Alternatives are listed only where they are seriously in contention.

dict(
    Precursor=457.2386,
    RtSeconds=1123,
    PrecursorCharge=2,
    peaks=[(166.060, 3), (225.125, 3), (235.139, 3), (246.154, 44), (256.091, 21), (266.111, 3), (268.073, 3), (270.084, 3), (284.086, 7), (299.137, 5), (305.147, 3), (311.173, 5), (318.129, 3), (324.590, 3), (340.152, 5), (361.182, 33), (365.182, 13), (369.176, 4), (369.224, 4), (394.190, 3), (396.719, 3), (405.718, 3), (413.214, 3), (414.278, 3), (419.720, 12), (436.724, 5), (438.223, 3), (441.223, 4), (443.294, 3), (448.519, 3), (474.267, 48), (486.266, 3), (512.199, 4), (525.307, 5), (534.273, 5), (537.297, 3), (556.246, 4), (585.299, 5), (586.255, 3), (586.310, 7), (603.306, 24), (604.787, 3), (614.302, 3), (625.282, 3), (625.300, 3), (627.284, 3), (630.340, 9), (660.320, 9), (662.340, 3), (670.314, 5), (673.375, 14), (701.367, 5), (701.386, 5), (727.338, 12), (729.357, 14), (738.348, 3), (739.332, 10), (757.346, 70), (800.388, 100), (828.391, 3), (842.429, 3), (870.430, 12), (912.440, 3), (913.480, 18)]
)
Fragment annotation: y2 +AR at 246.154 | y3 +D at 361.182 | y4 +I at 474.267 | y5 +E at 603.306 | y6 +G at 660.320 | y7 +S(-h2o) at 729.357 | y7++ at 365.182 | y8 +A at 800.388 | b4 at 311.173 | y5-H2O at 585.299 | int. S(-h2o)GE at 256.091 | int. S(-h2o)GEI at 369.176
Call: LAS(-h2o)GEIDAR
Match probability: 90%
Also possible: none close
Modified residues: dehydration on S3
Chemical formula: C38H64N12O14
Calculated mass: 912.4665 Da
Cleavages seen: 7 of 8
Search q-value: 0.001
Species: Caulobacter vibrioides
Stretches of unproven order: A8-R9

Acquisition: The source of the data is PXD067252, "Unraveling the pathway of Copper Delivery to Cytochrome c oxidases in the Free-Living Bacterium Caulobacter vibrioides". Material from Caulobacter vibrioides NA1000 was analysed. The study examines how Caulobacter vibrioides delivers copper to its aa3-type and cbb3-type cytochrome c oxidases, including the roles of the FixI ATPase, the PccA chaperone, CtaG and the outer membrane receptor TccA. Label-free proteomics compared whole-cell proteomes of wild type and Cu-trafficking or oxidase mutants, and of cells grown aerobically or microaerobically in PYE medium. Sample details: strain: NA1000; material: whole cells. The digest was prepared with trypsin. Mass spectrometer used: timsTOF Pro.